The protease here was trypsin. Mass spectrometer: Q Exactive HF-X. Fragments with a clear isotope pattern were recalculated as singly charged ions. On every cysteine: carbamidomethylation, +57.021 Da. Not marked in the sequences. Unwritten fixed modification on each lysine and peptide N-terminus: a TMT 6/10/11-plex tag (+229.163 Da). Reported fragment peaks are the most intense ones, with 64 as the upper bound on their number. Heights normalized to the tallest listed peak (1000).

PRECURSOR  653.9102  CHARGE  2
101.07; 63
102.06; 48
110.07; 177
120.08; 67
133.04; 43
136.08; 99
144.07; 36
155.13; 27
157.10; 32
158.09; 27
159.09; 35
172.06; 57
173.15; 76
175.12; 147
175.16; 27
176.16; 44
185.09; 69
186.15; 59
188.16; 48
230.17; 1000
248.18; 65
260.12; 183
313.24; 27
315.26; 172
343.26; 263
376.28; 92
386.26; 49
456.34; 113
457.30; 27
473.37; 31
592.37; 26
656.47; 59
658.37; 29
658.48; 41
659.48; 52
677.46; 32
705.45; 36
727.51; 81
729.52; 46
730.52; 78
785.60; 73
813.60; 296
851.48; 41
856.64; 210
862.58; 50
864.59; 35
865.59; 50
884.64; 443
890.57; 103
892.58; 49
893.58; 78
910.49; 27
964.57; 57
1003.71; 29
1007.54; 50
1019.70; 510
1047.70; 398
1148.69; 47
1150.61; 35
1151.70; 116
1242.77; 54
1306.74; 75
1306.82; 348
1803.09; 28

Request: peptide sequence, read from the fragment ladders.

A precursor at m/z 653.9102 with charge 2+ means a neutral mass of 1305.806 Da.

For the y series, read from the C-terminus and start from water plus a proton (19.018):
y? 260.12: +241.10 = a gap of unknown composition
y? 851.48: +591.36 = a gap of unknown composition
y? 964.57: +113.09 = L/I
Subtract the last y ion from the whole peptide (MH+): 342.24 = L/I with the terminal +229.16

Series: b; read from: N-terminus; start: a proton (1.007):
b1 343.26: +342.25 = L/I with the terminal +229.16
b2 456.34: +113.08 = L/I
b3 813.60: +357.26 = K(+229.16)
b4 884.64: +71.04 = A
b5 1047.70: +163.06 = Y
Step from the last b ion to MH+ less water: 241.10 = a gap of unknown composition

Reading, N- to C-terminus: LLKAY<241.10> (unresolved stretches are given as masses). Read L as L or I.

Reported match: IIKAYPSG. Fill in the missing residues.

241.10 Da is PSG, whose residues add up to 241.106.
The whole peptide comes to 1305.806 Da, against 1305.806 measured.

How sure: highly likely, 95%
Peak labels: 136.08 = Y immonium, 230.17 = intact tag, 260.12 = y3, 315.26 = a1, 343.26 = b1, 456.34 = b2, 592.37 = int(KAY), 705.45 = int(IKAY), 785.60 = a3, 813.60 = b3, 851.48 = y6, 856.64 = a4, 884.64 = b4, 964.57 = y7, 1019.70 = a5, 1047.70 = b5, 1306.82 = p